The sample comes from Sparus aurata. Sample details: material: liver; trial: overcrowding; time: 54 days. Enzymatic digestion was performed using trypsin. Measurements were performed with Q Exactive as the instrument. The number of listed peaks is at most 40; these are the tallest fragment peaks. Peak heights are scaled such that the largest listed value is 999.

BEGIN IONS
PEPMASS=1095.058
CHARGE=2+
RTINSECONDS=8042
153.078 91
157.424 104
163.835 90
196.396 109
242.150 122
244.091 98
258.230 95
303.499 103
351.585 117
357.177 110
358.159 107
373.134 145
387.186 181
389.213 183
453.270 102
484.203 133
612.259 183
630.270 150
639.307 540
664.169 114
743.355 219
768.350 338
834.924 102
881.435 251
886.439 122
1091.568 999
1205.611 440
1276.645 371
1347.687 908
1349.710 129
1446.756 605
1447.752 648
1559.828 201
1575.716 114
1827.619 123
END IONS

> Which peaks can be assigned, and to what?
389.213 y4; 639.307 y6 +SY; 768.350 y7 +E; 881.435 y8 +L; 1091.568 y10 +PL; 1205.611 y11 +N; 1276.645 y12 +A; 1347.687 y13 +A; 1446.756 y14 +V; 1559.828 y15 +I; 387.186 b4; 630.270 b6 +DQ; 743.355 b7 +I; 484.203 b5-H2O; 612.259 b6-H2O; 242.150 int QI; 244.091 int DQ; 357.177 int DQI; 358.159 int LED; 373.134 int EDQ; 453.270 int PLLE; 1447.752 y14 iso1

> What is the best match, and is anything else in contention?
GSLEDQIVAANPLLESYGNAK [99%]

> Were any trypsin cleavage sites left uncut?
None.

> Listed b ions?
b4, b6 and b7.

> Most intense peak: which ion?
The ion observed at m/z 1091.568 is y10. It represents the last 10 residues (PLLESYGNAK), charge 1+.

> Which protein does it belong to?
Myosin heavy chain, fast skeletal muscle-like (LOC115575697, A0A671WZI1), residues 218 to 238.